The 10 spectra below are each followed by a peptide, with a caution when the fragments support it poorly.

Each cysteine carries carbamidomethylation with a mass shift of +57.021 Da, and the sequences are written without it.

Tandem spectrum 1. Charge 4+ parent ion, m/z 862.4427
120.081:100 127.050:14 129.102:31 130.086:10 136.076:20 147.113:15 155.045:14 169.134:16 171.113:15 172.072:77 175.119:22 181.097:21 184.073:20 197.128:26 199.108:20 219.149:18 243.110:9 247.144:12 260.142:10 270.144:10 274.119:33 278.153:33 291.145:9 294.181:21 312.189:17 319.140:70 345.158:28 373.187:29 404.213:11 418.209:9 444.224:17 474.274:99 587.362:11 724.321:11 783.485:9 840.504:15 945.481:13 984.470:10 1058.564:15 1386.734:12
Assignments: [(147.11, "y1"), (278.15, "y2"), (474.27, "y4"), (587.36, "y5"), (294.18, "y5^2+"), (783.49, "y7"), (840.50, "y8"), (172.07, "b2"), (319.14, "b3"), (418.21, "b4"), (129.10, "y1-H2O"), (130.09, "y1-NH3"), (260.14, "y2-H2O"), (155.05, "b2-NH3"), (291.15, "a3"), (169.13, "int(PV-CO)"), (171.11, "int(VA)"), (181.10, "int(PT-H2O)"), (197.13, "int(PV)"), (199.11, "int(PT)"), (219.15, "int(FV-CO)"), (247.14, "int(FV)"), (270.14, "int(APT)"), (120.08, "imm F")]
Top candidate: GNFVAPTLLTGVDHTMTVMKDETFGPVIPVMK at M+1
Confidence in the match: probable
Molecular formula: C155H249N37O45S3; Explained intensity: 70%; Species: Neurospora crassa; Precursor neutral mass: 3445.742 Da (M+1 peak)

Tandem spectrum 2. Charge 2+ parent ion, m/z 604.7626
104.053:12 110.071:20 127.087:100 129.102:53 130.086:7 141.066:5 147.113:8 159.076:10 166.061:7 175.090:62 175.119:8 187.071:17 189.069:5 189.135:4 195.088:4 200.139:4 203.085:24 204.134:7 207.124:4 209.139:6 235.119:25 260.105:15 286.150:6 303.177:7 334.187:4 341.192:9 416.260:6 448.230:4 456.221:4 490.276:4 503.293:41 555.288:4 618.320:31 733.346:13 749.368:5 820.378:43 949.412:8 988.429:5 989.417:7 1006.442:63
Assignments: [(189.14, "y1"), (303.18, "y2"), (416.26, "y3"), (503.29, "y4"), (618.32, "y5"), (733.35, "y6"), (820.38, "y7"), (949.41, "y8"), (1006.44, "y9"), (203.09, "b2"), (260.11, "b3"), (286.15, "y2-NH3"), (988.43, "y9-H2O"), (989.42, "y9-NH3"), (175.09, "a2"), (159.08, "int(GE-CO)"), (187.07, "int(GE)"), (189.07, "int(MG)"), (104.05, "imm M")]
Top candidate: AMGESDDSLNR[+14.0157]
Confidence in the match: probable
Molecular formula: C46H77N15O21S; Explained intensity: 57%; Species: Neurospora crassa; Precursor neutral mass: 1207.511 Da

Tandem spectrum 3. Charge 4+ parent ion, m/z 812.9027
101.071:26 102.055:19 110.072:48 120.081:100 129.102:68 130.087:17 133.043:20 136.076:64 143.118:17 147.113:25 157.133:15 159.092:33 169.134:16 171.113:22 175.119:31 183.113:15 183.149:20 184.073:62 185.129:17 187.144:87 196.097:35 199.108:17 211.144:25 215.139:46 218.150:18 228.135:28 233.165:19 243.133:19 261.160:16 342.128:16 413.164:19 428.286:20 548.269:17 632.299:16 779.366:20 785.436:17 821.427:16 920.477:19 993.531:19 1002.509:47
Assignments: [(147.11, "y1"), (218.15, "y2"), (428.29, "y4"), (1002.51, "y9"), (821.43, "y14^2+"), (920.48, "y16^2+"), (215.14, "b2"), (548.27, "b5"), (129.10, "y1-H2O"), (130.09, "y1-NH3"), (187.14, "a2"), (101.07, "imm Q"), (102.06, "imm E"), (110.07, "imm H"), (120.08, "imm F"), (133.04, "imm C(cam)")]
Top candidate: LTGEFIEETCINPTFILEHPQMMSPLAK at M+2
Confidence in the match: favoured
Competing matches: LTGEFIEETCIN[+0.9840]PTFILEHPQMMSPLAK at M+1 (outside chance)
Either deamidation, or the instrument picked a heavier isotope.
Species: Neurospora crassa; Precursor neutral mass: 3247.582 Da (M+2 peak)

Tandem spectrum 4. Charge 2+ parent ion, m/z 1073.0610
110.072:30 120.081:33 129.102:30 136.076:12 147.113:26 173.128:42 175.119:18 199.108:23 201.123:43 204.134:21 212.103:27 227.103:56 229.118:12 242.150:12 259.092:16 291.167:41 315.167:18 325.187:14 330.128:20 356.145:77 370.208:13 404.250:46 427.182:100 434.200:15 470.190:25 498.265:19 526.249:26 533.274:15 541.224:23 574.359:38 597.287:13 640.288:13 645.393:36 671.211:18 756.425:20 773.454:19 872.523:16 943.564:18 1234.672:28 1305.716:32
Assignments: no ion series assigned
Top candidate: unidentified
Precursor neutral mass: 2144.107 Da

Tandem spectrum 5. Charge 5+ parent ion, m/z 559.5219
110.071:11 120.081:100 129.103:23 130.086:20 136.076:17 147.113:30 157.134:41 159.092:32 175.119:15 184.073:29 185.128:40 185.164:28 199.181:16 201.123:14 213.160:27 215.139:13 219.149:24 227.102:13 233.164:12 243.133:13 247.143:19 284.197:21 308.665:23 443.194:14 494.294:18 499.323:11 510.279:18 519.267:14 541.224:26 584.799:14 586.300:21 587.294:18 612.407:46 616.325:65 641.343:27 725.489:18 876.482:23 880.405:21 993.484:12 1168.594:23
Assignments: [(175.12, "y1"), (519.27, "y4"), (616.33, "y5"), (308.67, "y5^2+"), (876.48, "y7"), (499.32, "b5"), (612.41, "b6"), (725.49, "b7"), (541.22, "int(PNDVD)"), (120.08, "imm F")]
Top candidate: KASLVLIPNDVDPIELVVFLPALCR at M+2
Confidence in the match: favoured
Competing matches: KASLVLIPN[+0.9840]DVDPIELVVFLPALCR at M+1 (outside chance)
Either deamidation, or the instrument picked a heavier isotope.
Species: Neurospora crassa; Precursor neutral mass: 2792.573 Da (M+2 peak)

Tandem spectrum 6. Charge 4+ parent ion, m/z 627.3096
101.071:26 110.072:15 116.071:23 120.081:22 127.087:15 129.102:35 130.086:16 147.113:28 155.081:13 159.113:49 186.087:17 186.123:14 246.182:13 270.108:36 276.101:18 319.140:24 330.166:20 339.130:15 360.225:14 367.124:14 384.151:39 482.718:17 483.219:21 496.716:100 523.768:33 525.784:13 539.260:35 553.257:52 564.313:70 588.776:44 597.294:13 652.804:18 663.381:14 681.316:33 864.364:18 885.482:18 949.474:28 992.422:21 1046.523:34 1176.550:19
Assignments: [(147.11, "y1"), (246.18, "y2"), (360.23, "y3"), (564.31, "y5"), (663.38, "y6"), (949.47, "y9"), (1046.52, "y10"), (523.77, "y10^2+"), (330.17, "b3"), (864.36, "b7"), (992.42, "b8"), (496.72, "b8^2+"), (553.26, "b9^2+"), (1176.55, "b10"), (588.78, "b10^2+"), (652.80, "b11^2+"), (681.32, "b12^2+"), (129.10, "y1-H2O"), (130.09, "y1-NH3"), (159.11, "a2"), (127.09, "int(PG-CO)"), (155.08, "int(PG)"), (186.09, "int(QG)"), (270.11, "int(PGD)"), (319.14, "int(GFN)"), (384.15, "int(PGDN)"), (483.22, "int(PGDNV)"), (101.07, "imm Q"), (110.07, "imm H"), (120.08, "imm F")]
Top candidate: SVE[+14.0157]MHHEQLAQGVPGDNVGFNVK
Confidence in the match: favoured
Competing matches: SVEMHHE[+14.0157]QLAQGVPGDNVGFNVK (outside chance)
Positional isomers that this scan does not fully resolve.
Species: Neurospora crassa; Precursor neutral mass: 2505.209 Da

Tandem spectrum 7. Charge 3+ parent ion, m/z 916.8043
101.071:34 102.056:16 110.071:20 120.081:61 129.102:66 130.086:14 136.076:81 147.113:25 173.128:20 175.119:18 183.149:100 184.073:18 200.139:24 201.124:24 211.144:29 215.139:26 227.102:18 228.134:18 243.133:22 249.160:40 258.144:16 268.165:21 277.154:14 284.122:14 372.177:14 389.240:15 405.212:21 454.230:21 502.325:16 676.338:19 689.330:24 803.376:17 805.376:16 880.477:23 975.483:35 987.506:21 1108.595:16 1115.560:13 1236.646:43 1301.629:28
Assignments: [(147.11, "y1"), (389.24, "y3"), (502.33, "y4"), (880.48, "y7"), (1108.60, "y9"), (1236.65, "y11"), (277.15, "b2"), (405.21, "b3"), (987.51, "b8"), (1115.56, "b9"), (1301.63, "b11"), (129.10, "y1-H2O"), (130.09, "y1-NH3"), (258.14, "y2-H2O"), (249.16, "a2"), (183.15, "int(PI-CO)"), (211.14, "int(PI)"), (215.14, "int(IT)"), (227.10, "int(EP)"), (243.13, "int(LE)"), (268.17, "int(PIG)"), (284.12, "int(GEP)"), (454.23, "int(PIGAD)"), (101.07, "imm Q"), (102.06, "imm E"), (110.07, "imm H"), (120.08, "imm F"), (136.08, "imm Y")]
Top candidate: YLQIHFNAQGEPIGADITNYLLEK at M+1
Confidence in the match: probable
Molecular formula: C126H191N31O38; Explained intensity: 77%; Species: Neurospora crassa; Precursor neutral mass: 2747.391 Da (M+1 peak)

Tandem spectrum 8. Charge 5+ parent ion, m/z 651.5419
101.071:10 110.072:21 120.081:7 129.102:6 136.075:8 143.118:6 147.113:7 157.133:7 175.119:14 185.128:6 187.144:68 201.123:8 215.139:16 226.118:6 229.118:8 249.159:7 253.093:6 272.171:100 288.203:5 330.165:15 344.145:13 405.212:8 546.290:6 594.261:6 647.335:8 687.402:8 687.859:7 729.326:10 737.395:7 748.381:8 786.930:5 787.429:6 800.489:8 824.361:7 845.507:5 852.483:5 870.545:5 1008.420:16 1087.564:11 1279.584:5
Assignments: [(175.12, "y1"), (288.20, "y2"), (546.29, "y4"), (647.34, "y5"), (748.38, "y6"), (1087.56, "y9"), (253.09, "b2"), (594.26, "b6"), (687.86, "b13^2+"), (737.40, "b14^2+"), (786.93, "b15^2+"), (101.07, "imm Q"), (110.07, "imm H"), (787.43, "b15^2+ iso1")]
Top candidate: HDNGAVVPLRVDTVVVSAQHAPEITTEELR at M+1
Confidence in the match: uncertain
Competing matches: HDNGAVVPLRVDTVVVSAQ[+0.9840]HAPEITTEELR (outside chance)
Either deamidation, or the instrument picked a heavier isotope.
Species: Neurospora crassa; Precursor neutral mass: 3252.673 Da (M+1 peak)

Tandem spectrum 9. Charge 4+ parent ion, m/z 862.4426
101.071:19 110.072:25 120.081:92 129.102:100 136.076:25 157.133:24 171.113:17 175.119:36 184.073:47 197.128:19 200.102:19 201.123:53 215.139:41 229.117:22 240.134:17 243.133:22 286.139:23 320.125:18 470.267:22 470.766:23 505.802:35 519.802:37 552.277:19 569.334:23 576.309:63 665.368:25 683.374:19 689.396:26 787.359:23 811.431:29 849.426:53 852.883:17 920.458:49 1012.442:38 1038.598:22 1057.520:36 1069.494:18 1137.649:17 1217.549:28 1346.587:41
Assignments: [(175.12, "y1"), (576.31, "y6"), (689.40, "y7"), (849.43, "y8"), (920.46, "y9"), (1057.52, "y10"), (1217.55, "y11"), (1346.59, "y12"), (787.36, "y14^2+"), (852.88, "y15^2+"), (1012.44, "y18^2+"), (243.13, "b2"), (683.37, "b6"), (811.43, "b7"), (470.27, "b8^2+"), (1038.60, "b9"), (519.80, "b9^2+"), (1137.65, "b10"), (569.33, "b10^2+"), (552.28, "b5-H2O"), (665.37, "b6-H2O"), (215.14, "a2"), (171.11, "int(VA)"), (200.10, "int(AQ)"), (286.14, "int(IGD)"), (320.13, "int(GDF)"), (101.07, "imm Q"), (110.07, "imm H"), (120.08, "imm F"), (470.77, "b8^2+ iso1")]
Top candidate: ELAQQIQKVVVAIGDFMNIECHACIGGTSVR at M+3
Confidence in the match: secure
Molecular formula: C147H243N43O46S3; Explained intensity: 72%; Species: Neurospora crassa; Precursor neutral mass: 3445.741 Da (M+3 peak)

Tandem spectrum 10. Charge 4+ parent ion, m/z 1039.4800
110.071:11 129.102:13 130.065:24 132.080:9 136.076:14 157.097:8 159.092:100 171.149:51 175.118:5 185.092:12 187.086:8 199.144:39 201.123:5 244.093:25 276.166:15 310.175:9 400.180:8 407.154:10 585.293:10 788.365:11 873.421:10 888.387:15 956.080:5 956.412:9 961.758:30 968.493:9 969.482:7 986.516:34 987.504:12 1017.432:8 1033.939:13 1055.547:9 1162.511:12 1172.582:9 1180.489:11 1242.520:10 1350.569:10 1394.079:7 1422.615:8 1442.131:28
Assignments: [(310.18, "y2"), (585.29, "y5"), (888.39, "y8"), (1017.43, "y9"), (1180.49, "y10"), (1422.62, "y12"), (1033.94, "y17^2+"), (1162.51, "y20^2+"), (1242.52, "y21^2+"), (1442.13, "y25^2+"), (961.76, "y25^3+"), (199.14, "b2"), (873.42, "b9"), (986.52, "b10"), (1172.58, "b11"), (129.10, "y1-H2O"), (968.49, "b10-H2O"), (969.48, "b10-NH3"), (171.15, "a2"), (157.10, "int(PS-CO)"), (185.09, "int(PS)"), (201.12, "int(SI)"), (400.18, "int(PSSQ)"), (110.07, "imm H"), (136.08, "imm Y"), (159.09, "imm W")]
Top candidate: VVLDTGSSNLWVPSSQCGSIACYLHNKYESSESSTYK at M+1
Confidence in the match: favoured
Competing matches: VVLDTGSSNLWVPSSQ[+0.9840]CGSIACYLHNKYESSESSTYK (outside chance)
Either deamidation, or the instrument picked a heavier isotope.
Species: Neurospora crassa; Precursor neutral mass: 4153.891 Da (M+1 peak)

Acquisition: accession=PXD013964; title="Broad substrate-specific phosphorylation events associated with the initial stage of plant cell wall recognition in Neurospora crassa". The sample was sourced from Neurospora crassa. The sample: strain: FGSC 2489; genotype: wild type; medium: Vogel's salts, pre-grown on 2% sucrose; treatment: glucomannodextrins; dose: 2 mM; time: 2 minute. Proteolysis: trypsin. The instrument in this experiment was Q Exactive.